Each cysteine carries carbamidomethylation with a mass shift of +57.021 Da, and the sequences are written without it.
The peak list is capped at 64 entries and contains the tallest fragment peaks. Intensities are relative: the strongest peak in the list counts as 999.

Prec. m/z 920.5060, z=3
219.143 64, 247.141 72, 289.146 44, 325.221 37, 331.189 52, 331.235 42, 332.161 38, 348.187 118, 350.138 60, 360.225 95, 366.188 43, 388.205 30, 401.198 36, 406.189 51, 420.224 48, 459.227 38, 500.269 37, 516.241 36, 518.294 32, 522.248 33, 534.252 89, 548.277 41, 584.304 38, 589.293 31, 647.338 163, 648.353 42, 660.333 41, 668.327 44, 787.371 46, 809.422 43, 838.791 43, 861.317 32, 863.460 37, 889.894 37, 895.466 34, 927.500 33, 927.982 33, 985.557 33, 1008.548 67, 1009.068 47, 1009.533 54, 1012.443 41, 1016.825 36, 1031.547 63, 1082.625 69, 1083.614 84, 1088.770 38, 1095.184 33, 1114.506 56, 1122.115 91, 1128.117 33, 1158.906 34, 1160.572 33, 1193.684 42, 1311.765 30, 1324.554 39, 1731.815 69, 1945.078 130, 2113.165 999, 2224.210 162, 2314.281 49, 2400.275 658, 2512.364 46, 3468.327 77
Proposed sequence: VFISAEPAPTAETHIIPQGILENAIK
ID confidence: 90%
Matched intensity: 51%; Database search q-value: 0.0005; From protein: Dynein axonemal heavy chain 17 (Dnah17, Q69Z23); Position in protein: 3955-3980; Organism: Mus musculus; Order taken from the database: V1-F2, S4-A5, P9-I16, Q18-N23, A24-K26
Peak labels:
b_2 247.141
y_3 331.235
b_3 360.225
b_5 518.294
b_6 647.338
y_9 985.557
y_19(2+) 1008.548
y_10 1082.625
y_18 1945.078
y_20 2113.165
y_21-H2O 2224.210
y_23 2400.275

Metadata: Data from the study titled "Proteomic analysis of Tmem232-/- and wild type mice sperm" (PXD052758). Sample: Mus musculus. Sample conditions: material: sperm from caudal epididymis; time: 8 weeks old; multiplexed genotypes: Tmem232 knockout and wild type. Cleavage enzyme: trypsin. Instrument: timsTOF Pro. The peak lists were processed by MaxQuant, which moves fragments of known charge to their 1+ m/z.